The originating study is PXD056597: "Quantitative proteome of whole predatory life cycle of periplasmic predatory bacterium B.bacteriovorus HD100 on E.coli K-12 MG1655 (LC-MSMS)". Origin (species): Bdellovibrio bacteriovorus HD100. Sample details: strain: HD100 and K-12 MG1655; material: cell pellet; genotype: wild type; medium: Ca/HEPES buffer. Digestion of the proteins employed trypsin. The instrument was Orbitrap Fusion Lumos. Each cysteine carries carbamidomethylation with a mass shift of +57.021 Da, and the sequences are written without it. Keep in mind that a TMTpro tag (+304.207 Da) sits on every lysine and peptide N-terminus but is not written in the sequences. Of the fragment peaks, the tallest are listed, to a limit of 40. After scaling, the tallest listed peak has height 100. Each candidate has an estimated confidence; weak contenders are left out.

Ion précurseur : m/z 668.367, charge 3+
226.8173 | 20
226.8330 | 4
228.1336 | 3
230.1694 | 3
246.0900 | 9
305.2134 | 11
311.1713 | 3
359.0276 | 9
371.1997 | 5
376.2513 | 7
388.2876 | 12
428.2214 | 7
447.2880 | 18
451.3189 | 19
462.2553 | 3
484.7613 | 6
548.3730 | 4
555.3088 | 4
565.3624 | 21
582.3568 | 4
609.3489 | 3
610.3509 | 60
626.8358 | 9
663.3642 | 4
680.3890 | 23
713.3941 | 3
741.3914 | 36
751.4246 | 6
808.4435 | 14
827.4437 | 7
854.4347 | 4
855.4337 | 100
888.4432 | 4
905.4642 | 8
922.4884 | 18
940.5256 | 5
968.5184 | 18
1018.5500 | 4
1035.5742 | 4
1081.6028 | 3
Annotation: 855.4337 is b5, 610.3509 is b3, 741.3914 is b4, 680.3890 is y3, 565.3624 is y2, 451.3189 is y1, 447.2880 is b2, 968.5184 is b6, 922.4884 is y6, 808.4435 is y5, 305.2134 is tag ion, 246.0900 is internal MN, 905.4642 is y6-NH3, 376.2513 is b1, 827.4437 is a5, 751.4246 is y4, 940.5256 is a6, 582.3568 is a3, 663.3642 is y3-NH3, 1035.5742 is y7, 1018.5500 is y7-NH3, 1081.6028 is b7, 228.1336 is internal NI, 713.3941 is a4
Rank 1: AAYMNILNGADNK (0.99)
Mods: only the fixed ones; Formula: C75[13C]14H145N19[15N]4O26S; Intensity explained: 81%; Bond coverage: 12 of 12; Source protein: Adventurous gliding motility protein U (agmU, Q6MMZ1); Order not shown by the fragments: none